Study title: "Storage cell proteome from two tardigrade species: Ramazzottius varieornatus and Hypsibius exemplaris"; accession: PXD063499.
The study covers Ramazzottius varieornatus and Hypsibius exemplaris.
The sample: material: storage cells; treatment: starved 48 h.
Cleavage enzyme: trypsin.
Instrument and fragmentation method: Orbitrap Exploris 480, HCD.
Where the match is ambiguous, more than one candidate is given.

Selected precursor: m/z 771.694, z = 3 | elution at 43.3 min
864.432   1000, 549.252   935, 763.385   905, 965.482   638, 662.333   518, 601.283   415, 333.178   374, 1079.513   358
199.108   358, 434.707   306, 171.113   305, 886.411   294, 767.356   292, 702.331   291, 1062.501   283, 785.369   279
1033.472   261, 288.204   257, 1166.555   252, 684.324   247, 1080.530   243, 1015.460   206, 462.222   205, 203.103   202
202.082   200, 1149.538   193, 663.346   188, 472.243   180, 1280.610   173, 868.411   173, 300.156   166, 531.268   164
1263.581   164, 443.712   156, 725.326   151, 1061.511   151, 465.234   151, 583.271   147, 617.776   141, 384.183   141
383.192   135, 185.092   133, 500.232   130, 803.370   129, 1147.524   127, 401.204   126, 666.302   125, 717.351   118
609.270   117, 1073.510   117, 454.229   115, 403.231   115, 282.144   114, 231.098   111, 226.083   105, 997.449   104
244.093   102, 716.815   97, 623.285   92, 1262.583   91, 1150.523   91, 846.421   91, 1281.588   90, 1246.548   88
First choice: TPTTAETTTENSNTTTLSEGEK
Posterior probability: 95%
Alternative assignments: none found
Modified residues: none; Chemical formula: C92H153N25O44; Bond coverage: 16 of 21; Source protein: Serine/threonine-protein phosphatase 4 regulatory subunit 2 (RvY_17823-1, A0A1D1W3I9); Location: 238-259; Precursor neutral mass: 2312.060 Da; Order not shown by the fragments: T1-P2, T8-E10, G20-K22
Peak identities:
- 171.113: a2
- 185.092: internal-TT-18
- 199.108: b2
- 202.082: internal-NS
- 203.103: internal-TT
- 226.083: internal-EN-18
- 231.098: internal-ET
- 244.093: internal-EN
- 282.144: b3-18
- 300.156: b3
- 333.178: y3
- 383.192: b4-18
- 401.204: b4
- 454.229: b5-18
- 462.222: y4
- 472.243: b5
- 500.232: internal-PTTAE
- 549.252: y5
- 583.271: b6-18
- 601.283: b6
- 662.333: y6
- 684.324: b7-18
- 702.331: b7
- 763.385: y7
- 785.369: b8-18
- 846.421: y8-18
- 864.432: y8
- 886.411: b9-18
- 965.482: y9
- 1015.460: b10-18
- 1033.472: b10
- 1061.511: y10-18
- 1062.501: y10-17
- 1079.513: y10
- 1149.538: y11-17
- 1166.555: y11
- 1262.583: y12-18
- 1263.581: y12-17